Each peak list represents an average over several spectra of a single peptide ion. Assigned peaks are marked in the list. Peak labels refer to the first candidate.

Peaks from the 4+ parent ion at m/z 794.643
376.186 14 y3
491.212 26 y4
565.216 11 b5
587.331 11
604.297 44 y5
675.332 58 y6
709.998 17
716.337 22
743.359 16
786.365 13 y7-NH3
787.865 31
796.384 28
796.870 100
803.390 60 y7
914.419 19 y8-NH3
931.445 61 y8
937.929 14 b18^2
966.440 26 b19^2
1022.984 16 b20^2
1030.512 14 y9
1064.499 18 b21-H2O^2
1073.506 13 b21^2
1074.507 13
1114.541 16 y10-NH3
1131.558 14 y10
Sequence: YGDQTSTITEAHIAGSLEGLTVQQALDSNR [highly likely]
Modified residues: none
Molecular formula: C133H215N39O51
Matched intensity: 65%
Order not shown by the fragments: Y1-T5, S6-E18, S28-R30

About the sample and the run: The biological source of the sample is Zea mays. Peptide fragmentation: CID.